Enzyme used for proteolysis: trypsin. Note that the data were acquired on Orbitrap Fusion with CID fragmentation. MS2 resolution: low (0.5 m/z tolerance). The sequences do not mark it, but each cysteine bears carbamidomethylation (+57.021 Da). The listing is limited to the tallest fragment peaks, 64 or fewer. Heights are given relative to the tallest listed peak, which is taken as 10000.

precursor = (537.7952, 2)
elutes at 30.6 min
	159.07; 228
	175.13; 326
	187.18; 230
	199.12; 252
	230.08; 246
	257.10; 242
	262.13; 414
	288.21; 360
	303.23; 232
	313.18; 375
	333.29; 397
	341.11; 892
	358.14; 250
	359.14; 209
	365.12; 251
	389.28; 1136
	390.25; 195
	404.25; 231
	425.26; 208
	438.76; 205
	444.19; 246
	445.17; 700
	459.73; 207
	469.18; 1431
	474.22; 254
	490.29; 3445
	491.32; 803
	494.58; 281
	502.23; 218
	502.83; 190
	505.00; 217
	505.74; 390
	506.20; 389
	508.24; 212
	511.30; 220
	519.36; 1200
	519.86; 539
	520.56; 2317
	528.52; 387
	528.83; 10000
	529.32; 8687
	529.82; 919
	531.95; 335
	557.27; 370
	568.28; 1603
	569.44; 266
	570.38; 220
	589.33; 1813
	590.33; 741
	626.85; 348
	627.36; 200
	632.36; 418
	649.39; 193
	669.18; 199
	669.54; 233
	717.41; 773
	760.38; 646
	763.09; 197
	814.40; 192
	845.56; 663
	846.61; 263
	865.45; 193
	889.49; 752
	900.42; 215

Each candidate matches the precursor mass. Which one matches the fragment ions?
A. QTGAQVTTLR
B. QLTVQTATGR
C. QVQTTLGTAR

QTGAQVTTLR (A).

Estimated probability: 0.99
Fragment assignments: {"175.13": "y1+", "288.21": "y2+", "389.28": "y3+", "490.29": "y4+", "589.33": "y5+", "717.41": "y6+", "845.56": "y8+", "230.08": "b2+", "358.14": "b4+", "900.42": "b9+", "341.11": "b4-NH3+", "469.18": "b5-NH3+", "568.28": "b6-NH3+", "557.27": "a6+", "528.83": "p-H2O++", "390.25": "y3+ M+1", "491.32": "y4+ M+1", "569.44": "b6-NH3+ M+1", "590.33": "y5+ M+1", "846.61": "y8+ M+1"}